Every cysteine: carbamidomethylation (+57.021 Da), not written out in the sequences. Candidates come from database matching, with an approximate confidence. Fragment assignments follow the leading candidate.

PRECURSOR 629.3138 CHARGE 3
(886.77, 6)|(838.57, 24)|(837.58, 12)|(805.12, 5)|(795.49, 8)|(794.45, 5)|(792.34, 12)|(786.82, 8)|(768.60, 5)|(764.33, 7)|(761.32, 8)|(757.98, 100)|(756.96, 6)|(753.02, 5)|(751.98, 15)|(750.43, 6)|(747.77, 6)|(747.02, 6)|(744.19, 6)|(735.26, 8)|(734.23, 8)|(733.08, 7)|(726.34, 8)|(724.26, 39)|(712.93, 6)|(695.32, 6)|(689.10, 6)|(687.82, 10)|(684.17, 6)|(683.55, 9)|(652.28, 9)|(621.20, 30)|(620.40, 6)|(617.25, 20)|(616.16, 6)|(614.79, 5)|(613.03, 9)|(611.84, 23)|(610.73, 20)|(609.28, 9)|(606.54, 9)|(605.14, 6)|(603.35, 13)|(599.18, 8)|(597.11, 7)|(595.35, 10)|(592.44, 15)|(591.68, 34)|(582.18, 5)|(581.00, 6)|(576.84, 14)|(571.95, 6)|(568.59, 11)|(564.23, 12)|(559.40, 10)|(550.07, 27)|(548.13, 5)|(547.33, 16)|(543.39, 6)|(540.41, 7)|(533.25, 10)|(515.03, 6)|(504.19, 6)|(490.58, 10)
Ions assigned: nothing assigned
Rank 1: no reliable match

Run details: The protein sample was treated with trypsin for digestion. Fragmented using CID. The fragment scans are low resolution (about ±0.5 m/z).